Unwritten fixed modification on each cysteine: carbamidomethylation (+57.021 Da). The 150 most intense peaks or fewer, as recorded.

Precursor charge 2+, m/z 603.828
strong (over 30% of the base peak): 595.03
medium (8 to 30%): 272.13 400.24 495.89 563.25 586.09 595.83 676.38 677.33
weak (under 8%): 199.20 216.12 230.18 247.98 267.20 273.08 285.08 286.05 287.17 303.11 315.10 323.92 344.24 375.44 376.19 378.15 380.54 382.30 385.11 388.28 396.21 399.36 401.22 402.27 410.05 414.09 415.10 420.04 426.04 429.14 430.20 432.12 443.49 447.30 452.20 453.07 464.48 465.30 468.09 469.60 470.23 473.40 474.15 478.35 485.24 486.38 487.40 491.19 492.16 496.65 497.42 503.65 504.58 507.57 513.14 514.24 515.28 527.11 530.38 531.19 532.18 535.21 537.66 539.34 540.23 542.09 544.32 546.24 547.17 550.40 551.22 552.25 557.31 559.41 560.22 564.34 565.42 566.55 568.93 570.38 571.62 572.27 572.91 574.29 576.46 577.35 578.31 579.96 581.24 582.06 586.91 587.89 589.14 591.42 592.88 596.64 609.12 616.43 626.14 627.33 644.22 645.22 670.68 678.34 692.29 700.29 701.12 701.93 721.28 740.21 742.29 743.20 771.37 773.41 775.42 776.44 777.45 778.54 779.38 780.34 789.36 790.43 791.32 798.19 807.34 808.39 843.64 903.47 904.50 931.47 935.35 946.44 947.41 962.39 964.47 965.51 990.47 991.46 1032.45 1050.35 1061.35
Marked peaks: y2 +PR (272.13), y3 +K (400.24), y4 +Y (563.25), y5 +L (676.38), y6 +V (775.42), y8²⁺ +SQ (495.89), y9²⁺ +S (539.34), b5 (531.19), b6 +L (644.22), b7 +Y (807.34), b4-H2O (414.09), b5-H2O (513.14), precursor-H2O²⁺ (595.03), y3+i (401.22), b5+i (532.18), y4+i (564.34), b6+i (645.22), b7+i (808.39)
Sequences that fit: {"ESSQVLYKPR": "very strong"}
Intensity explained: 51%; Bonds covered: 7 of 9; Residues the ladder does not order: S3-Q4, P9-R10

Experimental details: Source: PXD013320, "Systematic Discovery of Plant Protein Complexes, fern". Organism: Ceratopteris richardii. Native protein complexes of fern (Ceratopteris richardii) frond extract were separated by size exclusion chromatography to profile co-fractionating proteins. Runs are consecutive fractions of a single separation, with no treatment comparison. Digest: trypsin. The measurements were made on Orbitrap Fusion. Fragment m/z values are accurate only to about 0.5.